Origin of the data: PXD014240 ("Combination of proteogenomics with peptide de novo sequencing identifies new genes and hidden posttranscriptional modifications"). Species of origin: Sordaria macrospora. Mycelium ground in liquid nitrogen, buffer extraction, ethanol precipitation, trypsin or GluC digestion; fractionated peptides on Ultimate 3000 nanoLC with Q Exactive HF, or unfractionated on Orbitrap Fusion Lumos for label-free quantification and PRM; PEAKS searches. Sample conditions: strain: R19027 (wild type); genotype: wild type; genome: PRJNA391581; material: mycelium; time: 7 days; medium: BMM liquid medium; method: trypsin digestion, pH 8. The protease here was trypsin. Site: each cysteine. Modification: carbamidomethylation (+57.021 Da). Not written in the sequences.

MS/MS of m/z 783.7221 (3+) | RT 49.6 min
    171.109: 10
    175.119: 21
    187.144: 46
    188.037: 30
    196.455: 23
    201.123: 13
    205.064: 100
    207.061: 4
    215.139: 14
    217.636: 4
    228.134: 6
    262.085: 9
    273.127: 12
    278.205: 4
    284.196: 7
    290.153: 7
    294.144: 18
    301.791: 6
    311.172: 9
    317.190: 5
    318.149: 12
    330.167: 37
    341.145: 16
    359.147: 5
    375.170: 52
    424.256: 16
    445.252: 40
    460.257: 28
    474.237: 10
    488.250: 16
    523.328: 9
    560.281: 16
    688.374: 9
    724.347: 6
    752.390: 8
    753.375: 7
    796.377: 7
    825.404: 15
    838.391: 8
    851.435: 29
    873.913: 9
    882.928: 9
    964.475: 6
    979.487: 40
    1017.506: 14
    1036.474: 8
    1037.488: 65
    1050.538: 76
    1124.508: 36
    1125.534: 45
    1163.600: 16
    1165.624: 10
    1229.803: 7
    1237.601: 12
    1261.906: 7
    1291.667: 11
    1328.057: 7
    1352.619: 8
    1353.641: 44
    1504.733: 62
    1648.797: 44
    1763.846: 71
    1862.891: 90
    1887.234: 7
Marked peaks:
y1: 175.119
y3: 317.190
y4: 445.252
y5: 560.281
y6: 688.374
y7: 851.435
y8: 979.487
y9: 1050.538
y10: 1163.600
y11: 1291.667
y13²⁺: 752.390
b2: 205.064
b3: 318.149
b4: 375.170
b5: 488.250
b4-CH4SO: 311.172
b5-CH4SO: 424.256
b6-CH4SO: 523.328
b14-NH3: 1353.641
a3: 290.153
a5: 460.257
int. IGI: 284.196
int. PDQ: 341.145
Ranking:
- GM(+15.99)IGIVN(+0.98)GSPDQLAQYKDQAAR	0.65
- GM(+15.99)IGIVNGSPDQ(+0.98)LAQYKDQAAR	0.30
Source protein: Extracellular serine-rich protein (SMACR_07157, A0A8S8ZQM1)
Position in protein: 122-143
Taxon: Sordaria macrospora